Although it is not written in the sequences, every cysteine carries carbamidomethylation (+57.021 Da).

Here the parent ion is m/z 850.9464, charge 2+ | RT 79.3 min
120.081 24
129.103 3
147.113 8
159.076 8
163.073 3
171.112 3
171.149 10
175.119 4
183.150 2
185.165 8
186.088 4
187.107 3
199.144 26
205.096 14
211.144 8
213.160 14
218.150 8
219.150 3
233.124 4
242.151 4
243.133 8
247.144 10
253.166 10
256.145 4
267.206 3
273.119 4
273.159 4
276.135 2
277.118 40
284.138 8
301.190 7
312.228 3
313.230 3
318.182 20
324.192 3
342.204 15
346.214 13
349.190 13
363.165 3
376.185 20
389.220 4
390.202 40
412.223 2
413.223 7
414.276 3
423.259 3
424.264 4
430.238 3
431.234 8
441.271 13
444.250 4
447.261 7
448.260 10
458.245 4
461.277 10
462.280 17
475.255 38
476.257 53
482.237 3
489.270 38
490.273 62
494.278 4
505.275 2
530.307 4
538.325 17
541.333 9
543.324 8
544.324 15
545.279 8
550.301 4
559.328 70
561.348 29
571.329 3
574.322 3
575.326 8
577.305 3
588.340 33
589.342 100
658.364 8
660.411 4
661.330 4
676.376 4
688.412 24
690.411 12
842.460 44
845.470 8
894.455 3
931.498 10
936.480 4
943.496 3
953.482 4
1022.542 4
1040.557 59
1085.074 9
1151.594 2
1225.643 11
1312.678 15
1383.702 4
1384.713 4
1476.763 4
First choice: FGIASGQPTPWPLMAK (very high, 99%)
Chemical formula: C80H121N19O20S; Calculated mass: 1699.8756 Da; Error: +1.6 ppm; Share of listed intensity explained: 33%; Bonds covered: 12 of 15; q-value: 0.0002; Residues the ladder does not order: F1-G2, G6-Q7, P10-W11
Fragment assignments: y1 +K = 147.113, y2 +A = 218.150, y3 +M = 349.190, y4 +L = 462.280, y5 +P = 559.328, y7 +PW = 842.460, y8 +T = 943.496, y9 +P = 1040.557, y11 +GQ = 1225.643, y12 +S = 1312.678, y13 +A = 1383.702, b2 +FG = 205.096, b3 +I = 318.182, b4 +A = 389.220, b5 +S = 476.257, b7 +GQ = 661.330, y1-18 = 129.103, y9-18 = 1022.542, y10-17 = 1151.594, b5-18 = 458.245, int GIA = 242.151, int SGQ = 273.119, int PLMA = 413.223, int PTPW = 482.237, int PWPL = 494.278, imm. F = 120.081, y13 M+1 = 1384.713

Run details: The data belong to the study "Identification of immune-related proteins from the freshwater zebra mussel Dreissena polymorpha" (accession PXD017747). This sample is of Dreissena polymorpha origin. Proteins were proteolysed with trypsin. MS used: Q Exactive HF.